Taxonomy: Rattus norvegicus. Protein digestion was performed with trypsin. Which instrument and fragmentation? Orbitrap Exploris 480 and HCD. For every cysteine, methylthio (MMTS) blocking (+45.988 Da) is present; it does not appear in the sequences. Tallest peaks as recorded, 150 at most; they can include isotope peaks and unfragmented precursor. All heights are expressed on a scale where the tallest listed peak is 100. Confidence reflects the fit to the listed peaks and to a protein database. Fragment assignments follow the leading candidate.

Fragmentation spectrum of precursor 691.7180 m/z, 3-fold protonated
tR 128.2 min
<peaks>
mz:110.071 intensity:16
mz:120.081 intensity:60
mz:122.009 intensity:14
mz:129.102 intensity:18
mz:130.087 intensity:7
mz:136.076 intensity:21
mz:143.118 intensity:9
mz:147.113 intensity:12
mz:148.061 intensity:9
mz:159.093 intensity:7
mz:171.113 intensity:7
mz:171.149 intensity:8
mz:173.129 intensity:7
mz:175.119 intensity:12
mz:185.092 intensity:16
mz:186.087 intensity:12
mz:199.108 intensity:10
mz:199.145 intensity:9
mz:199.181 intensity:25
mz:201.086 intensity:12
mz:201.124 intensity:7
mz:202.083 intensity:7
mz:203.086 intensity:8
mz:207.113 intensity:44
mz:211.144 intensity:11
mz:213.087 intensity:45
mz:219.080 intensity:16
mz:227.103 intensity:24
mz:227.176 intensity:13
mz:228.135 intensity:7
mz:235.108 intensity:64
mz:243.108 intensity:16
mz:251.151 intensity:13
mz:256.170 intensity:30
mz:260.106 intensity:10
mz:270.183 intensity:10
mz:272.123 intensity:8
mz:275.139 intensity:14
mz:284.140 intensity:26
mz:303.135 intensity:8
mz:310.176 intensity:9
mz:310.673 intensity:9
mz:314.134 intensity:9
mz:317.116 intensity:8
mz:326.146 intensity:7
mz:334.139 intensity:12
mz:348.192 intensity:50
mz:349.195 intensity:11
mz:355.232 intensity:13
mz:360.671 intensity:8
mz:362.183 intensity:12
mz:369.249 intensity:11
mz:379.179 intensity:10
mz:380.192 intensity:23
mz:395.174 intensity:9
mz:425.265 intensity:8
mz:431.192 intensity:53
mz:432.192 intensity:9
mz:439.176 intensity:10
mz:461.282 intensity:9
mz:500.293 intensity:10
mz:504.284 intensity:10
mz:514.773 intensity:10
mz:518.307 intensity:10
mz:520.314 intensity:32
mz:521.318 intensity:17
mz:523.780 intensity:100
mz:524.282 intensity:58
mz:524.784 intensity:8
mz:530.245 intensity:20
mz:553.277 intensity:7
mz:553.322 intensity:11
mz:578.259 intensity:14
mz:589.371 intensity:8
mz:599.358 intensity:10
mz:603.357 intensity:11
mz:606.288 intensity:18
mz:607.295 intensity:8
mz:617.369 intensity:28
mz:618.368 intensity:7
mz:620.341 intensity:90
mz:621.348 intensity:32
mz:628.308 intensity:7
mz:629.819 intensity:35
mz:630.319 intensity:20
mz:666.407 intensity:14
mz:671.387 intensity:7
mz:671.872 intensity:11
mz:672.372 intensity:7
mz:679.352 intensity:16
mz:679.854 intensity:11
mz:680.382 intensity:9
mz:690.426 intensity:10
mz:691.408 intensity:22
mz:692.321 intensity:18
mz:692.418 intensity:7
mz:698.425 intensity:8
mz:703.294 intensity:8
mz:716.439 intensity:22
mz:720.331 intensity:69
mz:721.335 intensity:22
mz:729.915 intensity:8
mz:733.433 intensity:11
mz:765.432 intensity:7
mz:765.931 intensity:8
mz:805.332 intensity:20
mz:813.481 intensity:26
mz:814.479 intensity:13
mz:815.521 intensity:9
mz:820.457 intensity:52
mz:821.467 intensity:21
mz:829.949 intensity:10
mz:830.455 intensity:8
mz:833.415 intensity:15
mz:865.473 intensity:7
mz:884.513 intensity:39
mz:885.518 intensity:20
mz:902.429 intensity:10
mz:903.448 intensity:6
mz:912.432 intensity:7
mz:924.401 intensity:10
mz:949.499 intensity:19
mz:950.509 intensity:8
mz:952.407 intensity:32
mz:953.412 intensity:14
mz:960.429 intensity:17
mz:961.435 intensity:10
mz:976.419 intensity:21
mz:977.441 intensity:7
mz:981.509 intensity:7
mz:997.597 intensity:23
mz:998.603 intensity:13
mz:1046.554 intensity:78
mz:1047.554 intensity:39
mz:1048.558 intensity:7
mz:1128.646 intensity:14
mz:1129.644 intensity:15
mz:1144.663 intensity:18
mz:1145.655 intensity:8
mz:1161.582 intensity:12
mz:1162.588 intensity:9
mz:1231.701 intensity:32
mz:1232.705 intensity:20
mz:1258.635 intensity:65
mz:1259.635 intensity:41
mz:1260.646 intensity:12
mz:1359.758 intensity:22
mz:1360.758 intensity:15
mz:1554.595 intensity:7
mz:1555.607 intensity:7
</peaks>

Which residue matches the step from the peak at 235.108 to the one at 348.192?
The gap amounts to 113.084; the matching residue is leucine or isoleucine (L/I) at residue mass 113.084.

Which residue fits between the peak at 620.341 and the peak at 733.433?
The difference is 113.092, which corresponds to leucine or isoleucine (L/I), residue mass 113.084.

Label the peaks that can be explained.
- 147.113: y1 +K
- 620.341: y6
- 310.673: y6²⁺
- 733.433: y7 +L
- 820.457: y8 +S
- 949.499: y9 +E
- 1046.554: y10 +P
- 523.780: y10²⁺
- 1161.582: y11 +D
- 1258.635: y12 +P
- 629.819: y12²⁺
- 679.352: y13²⁺ +V
- 235.108: b2 +SF
- 348.192: b3 +L
- 461.282: b4 +I
- 617.369: b6 +GV
- 716.439: b7 +V
- 129.102: y1-H2O
- 130.087: y1-NH3
- 201.124: y2-NH3
- 514.773: y10-H2O²⁺
- 500.293: b5-H2O
- 599.358: b6-H2O
- 698.425: b7-H2O
- 207.113: a2
- 589.371: a6
- 143.118: internal IG-CO
- 171.113: internal IG
- 171.149: internal VV-CO
- 185.092: internal PS
- 199.108: internal PE-CO
- 199.145: internal VV
- 199.181: internal LI-CO
- 211.144: internal LP
- 213.087: internal PD
- 227.103: internal PE
- 227.176: internal LI
- 270.183: internal IGV
- 314.134: internal PES
- 355.232: internal GVVV
- 369.249: internal IGVV
- 120.081: immonium F
- 349.195: b3 iso1
- 524.282: y10²⁺ iso1
- 524.784: y10²⁺ iso2
- 618.368: b6 iso1
- 621.348: y6 iso1
- 630.319: y12²⁺ iso1
- 679.854: y13²⁺ iso1
- 821.467: y8 iso1
- 950.509: y9 iso1
- 1047.554: y10 iso1
- 1048.558: y10 iso2
- 1162.588: y11 iso1
- 1259.635: y12 iso1
- 1260.646: y12 iso2

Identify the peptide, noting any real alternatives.
SFLIGVVVPDPESLPSFAAK
Confidence: near certain
Another precursor seems to contribute: M(+15.99)AGFPPGMFPWE, charge 2, m/z 691.81; its peaks: y1 148.061, b2 219.080, y2 334.139, y3 431.192, y4 578.259, b9 952.407, y8 960.429